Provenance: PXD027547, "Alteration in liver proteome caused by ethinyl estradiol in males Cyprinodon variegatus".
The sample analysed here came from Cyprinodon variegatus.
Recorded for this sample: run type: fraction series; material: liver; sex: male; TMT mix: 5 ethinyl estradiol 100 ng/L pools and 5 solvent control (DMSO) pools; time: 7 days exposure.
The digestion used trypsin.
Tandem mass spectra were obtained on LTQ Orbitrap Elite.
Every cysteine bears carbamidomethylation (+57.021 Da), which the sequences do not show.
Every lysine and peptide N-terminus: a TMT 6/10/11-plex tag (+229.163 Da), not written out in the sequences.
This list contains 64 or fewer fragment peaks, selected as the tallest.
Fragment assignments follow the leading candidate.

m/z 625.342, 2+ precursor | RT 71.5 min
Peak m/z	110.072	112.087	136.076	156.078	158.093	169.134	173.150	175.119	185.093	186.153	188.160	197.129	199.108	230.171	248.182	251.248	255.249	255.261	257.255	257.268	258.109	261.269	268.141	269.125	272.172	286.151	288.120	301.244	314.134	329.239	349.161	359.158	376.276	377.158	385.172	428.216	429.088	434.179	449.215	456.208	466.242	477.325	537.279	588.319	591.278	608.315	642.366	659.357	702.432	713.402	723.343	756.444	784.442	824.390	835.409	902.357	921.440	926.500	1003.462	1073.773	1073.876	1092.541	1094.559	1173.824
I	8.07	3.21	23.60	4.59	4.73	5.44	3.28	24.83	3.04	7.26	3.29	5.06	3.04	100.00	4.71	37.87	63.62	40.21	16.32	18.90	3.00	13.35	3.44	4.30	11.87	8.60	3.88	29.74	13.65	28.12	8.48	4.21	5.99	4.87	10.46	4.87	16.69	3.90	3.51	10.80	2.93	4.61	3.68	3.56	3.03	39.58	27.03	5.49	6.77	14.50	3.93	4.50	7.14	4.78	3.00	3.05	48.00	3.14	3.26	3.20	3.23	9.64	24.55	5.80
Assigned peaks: 112.087 = Imm-R-NH3, 136.076 = Imm-Y, 158.093 = y1-NH3, 175.119 = y1, 230.171 = whole tag, 258.109 = int(DAA), 286.151 = y2-NH3, 288.120 = int(TDA), 301.244 = a1, 314.134 = int(PTD), 329.239 = b1, 359.158 = int(TDAA), 385.172 = int(PTDA), 449.215 = y3-NH3, 456.208 = int(PTDAA), 466.242 = y3, 537.279 = y4, 608.315 = y5, 642.366 = b4, 713.402 = b5, 723.343 = y6, 756.444 = a6, 784.442 = b6, 824.390 = y7, 921.440 = y8
Top hit: VPTDAAYQR
Reliability: secure
Mods: only the fixed ones; Cleavages seen: 7 of 8; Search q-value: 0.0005; Neutral mass: 1248.669 Da